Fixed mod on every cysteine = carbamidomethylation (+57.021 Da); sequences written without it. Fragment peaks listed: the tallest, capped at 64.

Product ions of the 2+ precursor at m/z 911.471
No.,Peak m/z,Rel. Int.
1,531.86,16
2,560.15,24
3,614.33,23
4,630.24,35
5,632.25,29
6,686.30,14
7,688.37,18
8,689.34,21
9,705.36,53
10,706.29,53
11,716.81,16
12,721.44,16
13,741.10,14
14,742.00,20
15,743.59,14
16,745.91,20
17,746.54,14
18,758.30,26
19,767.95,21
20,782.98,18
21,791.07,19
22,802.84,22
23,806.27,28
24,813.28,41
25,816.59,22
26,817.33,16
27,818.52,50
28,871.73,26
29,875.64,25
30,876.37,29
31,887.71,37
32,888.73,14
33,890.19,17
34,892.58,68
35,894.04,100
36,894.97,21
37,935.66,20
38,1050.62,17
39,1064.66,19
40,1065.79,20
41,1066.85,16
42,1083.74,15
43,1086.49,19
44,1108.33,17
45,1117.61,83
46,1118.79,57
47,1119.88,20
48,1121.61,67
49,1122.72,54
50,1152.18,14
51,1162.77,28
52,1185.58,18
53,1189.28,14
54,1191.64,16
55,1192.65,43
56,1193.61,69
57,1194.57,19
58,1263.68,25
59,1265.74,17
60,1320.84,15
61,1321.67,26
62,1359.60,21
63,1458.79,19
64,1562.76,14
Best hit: WAMLGAAGFVLPEAFNK [uncertain] / WAMLGAAGFVIPEAFNK [uncertain]
Neutral mass: 1820.927 Da
Fragment annotation under the best match:
y6	705.36
y7	818.52
y9	1064.66
y10	1121.61
y11	1192.65
y12	1263.68
y13	1320.84
y15 2+	782.98
b6	630.24
b8	758.30
b11	1117.61
y6-NH3	688.37
b11 isotope	1118.79
y10 isotope	1122.72

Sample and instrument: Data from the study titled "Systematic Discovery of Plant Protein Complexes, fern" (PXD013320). Species: Ceratopteris richardii. Conditions of this sample: run type: fraction series; material: frond extract; extract: native extract, size exclusion chromatography. Peptides were generated by digestion with trypsin. The experiment used Orbitrap Fusion as its mass spectrometer. Fragment m/z values are accurate only to about 0.5.